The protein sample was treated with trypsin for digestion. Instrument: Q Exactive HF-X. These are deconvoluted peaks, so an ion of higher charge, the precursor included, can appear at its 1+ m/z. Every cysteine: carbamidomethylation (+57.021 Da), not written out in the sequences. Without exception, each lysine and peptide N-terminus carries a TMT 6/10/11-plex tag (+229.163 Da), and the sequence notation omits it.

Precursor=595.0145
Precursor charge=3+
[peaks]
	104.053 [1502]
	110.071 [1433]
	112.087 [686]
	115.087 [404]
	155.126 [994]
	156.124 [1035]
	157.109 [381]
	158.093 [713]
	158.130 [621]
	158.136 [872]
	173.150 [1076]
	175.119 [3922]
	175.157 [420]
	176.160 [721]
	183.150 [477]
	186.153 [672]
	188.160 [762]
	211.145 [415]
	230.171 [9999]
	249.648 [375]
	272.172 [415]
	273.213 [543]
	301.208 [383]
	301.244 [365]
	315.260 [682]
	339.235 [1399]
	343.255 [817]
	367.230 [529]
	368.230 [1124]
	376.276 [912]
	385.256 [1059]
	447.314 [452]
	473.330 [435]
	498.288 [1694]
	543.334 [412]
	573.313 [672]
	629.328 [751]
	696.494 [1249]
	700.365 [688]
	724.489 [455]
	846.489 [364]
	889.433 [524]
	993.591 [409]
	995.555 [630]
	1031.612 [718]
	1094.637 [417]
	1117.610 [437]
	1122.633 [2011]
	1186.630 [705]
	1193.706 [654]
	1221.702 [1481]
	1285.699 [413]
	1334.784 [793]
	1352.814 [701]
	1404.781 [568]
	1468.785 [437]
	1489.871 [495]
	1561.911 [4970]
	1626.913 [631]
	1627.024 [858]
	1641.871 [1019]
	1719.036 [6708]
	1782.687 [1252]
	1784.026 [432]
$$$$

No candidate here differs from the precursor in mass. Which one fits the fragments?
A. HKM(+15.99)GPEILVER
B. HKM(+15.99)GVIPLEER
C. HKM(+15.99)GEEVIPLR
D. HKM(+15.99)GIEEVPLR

Candidate C.

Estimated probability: 0.99
Fragment assignments: immonium M = 104.053 | immonium H = 110.071 | immonium R-NH3 = 112.087 | y1-H2O = 157.109 | y1-NH3 = 158.093 | y1 = 175.119 | cleaved tag = 230.171 | a1 = 339.235 | b1 = 367.230 | y3-NH3 = 368.230 | y3 = 385.256 | a2 = 696.494 | b2 = 724.489 | b5-CH4SO = 993.591 | y9-CH4SO = 995.555 | b6-CH4SO = 1122.633 | b6 = 1186.630 | b7-CH4SO = 1221.702 | b7 = 1285.699 | b8-CH4SO = 1334.784 | y10-CH4SO = 1352.814